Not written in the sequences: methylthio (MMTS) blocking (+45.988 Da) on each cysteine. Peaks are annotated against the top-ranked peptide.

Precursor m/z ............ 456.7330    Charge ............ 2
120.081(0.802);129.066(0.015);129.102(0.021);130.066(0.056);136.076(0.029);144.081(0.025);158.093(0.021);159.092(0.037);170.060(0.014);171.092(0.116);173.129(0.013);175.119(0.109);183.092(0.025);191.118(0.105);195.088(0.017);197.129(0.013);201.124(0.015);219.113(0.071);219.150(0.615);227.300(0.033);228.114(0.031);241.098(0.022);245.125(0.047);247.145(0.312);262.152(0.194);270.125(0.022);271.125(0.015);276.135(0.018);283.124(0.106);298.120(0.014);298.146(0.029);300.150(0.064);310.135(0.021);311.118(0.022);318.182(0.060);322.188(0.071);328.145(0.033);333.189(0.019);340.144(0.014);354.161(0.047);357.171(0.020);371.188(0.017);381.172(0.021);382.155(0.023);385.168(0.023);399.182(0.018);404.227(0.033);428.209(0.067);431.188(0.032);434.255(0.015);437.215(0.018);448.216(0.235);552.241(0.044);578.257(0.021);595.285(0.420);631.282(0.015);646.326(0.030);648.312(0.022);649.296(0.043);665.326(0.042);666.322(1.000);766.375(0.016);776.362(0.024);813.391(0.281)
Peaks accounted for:
  175.119 y1
  262.152 y2
  448.216 y4
  595.285 y5
  298.146 y5²⁺
  666.322 y6
  813.391 y7
  247.145 b2
  318.182 b3
  158.093 y1-NH3
  245.125 y2-NH3
  431.188 y4-NH3
  578.257 y5-NH3
  648.312 y6-H2O
  649.296 y6-NH3
  219.150 a2
  191.118 FA-CO internal
  219.113 FA internal
  276.135 AFG internal
  120.081 imm F
Suggested sequence: VFAFGESR - almost certain
Formula: C42H61N11O12; Mass error: +1.5 ppm; Cleavages seen: 6 of 7; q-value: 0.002

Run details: Derived from Arabidopsis thaliana. Sample details: strain: Col-0; material: seedlings, 7-day-old; extract: streptavidin pull-down of biotinylated proteins, on-bead trypsin digest. Digest: trypsin. These are HCD spectra acquired on Orbitrap Exploris 480.